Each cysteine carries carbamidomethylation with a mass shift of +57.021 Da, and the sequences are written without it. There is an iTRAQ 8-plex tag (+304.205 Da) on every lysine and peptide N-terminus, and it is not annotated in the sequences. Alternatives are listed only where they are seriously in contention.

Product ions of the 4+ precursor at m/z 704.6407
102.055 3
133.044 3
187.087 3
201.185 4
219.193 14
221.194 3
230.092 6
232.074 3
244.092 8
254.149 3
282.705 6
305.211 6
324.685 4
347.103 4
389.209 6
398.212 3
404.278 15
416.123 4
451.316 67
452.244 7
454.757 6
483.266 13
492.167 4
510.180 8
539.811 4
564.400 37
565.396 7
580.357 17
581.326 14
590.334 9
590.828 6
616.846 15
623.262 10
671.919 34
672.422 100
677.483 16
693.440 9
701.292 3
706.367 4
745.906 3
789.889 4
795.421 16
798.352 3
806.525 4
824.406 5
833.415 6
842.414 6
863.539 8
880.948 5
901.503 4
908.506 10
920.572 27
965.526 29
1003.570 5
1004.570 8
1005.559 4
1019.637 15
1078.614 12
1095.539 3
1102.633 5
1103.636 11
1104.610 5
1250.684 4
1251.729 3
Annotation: 451.316 [y1 +K]; 564.400 [y2 +I]; 282.705 [y2²⁺]; 677.483 [y3 +L]; 806.525 [y4 +E]; 863.539 [y5 +G]; 920.572 [y6 +G]; 1019.637 [y7 +V]; 452.244 [b1 +M(ox)]; 795.421 [b4 +ITE]; 908.506 [b5 +L]; 965.526 [b6 +G]; 1078.614 [b7 +L]; 1250.684 [b9 +TA]; 244.092 [int(GGE)]; 347.103 [int(CAD)]; 102.055 [imm. E]; 133.044 [imm. C(cam)]; 305.211 [intact tag]
Hits:
1) M(ox)ITELGLTACADSIVGGELIK 99%
Modified residues: oxidation on M1
Molecular formula: C108[13C]14H211N29[15N]2O39S2
Calculated mass: 2814.5332 Da
Precursor mass error: +0.2 ppm
Intensity explained: 41%
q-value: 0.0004
Source protein: ABC transporter domain-containing protein (PHATRDRAFT_31433, B7FRB6)
Organism: Phaeodactylum tricornutum
Neutral mass: 2814.534 Da

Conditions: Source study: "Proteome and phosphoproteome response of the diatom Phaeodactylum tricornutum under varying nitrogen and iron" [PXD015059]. The sample comes from Phaeodactylum tricornutum. Sample conditions: material: cells. Digestion was done with trypsin. The data come from LTQ Orbitrap Velos.